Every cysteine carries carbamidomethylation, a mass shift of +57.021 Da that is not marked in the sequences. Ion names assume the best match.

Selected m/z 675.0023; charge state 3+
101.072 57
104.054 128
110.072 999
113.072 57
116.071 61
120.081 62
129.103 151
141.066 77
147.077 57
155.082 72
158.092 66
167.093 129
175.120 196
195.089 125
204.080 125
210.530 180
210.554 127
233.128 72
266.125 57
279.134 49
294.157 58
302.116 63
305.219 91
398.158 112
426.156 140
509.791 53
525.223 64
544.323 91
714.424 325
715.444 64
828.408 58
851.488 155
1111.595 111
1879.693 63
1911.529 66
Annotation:
- 110.072: H immonium
- 714.424: y7
- 175.120: y1
- 851.488: y8
- 426.156: b4
- 167.093: int(GH-CO)
- 195.089: int(GH)
- 204.080: a2
- 398.158: a4
- 1111.595: y10
- 544.323: y5
- 158.092: y1-NH3
- 525.223: b5
- 294.157: int(GHV)
- 266.125: int(AGH)
Best match: CAGHVSAASAPYHGIINAAR
Certainty: 0.90
Mods: only the fixed ones
Chemical formula: C86H135N29O26S
Calculated monoisotopic mass: 2021.9854 Da
Mass error: -0.2 ppm
Share of listed intensity explained: 63%
Bond coverage: 7 of 19
Protein: Universal stress protein (H16_A1211, Q0KCB9)
Location: 84-103
Organism: Cupriavidus necator

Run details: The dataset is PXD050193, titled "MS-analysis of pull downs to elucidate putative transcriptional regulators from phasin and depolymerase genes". Sample from Cupriavidus necator H16. Conditions of this sample: strain: Re2058/pCB113 (derived from H16); material: promoter pull-down eluate from crude protein extract; medium: mineral salts medium with canola oil and urea; treatment: promoter DNA pull-down. Protease for the digest: trypsin. The mass spectrometer was Q Exactive HF. Note that fragments of known charge are reported as if singly charged.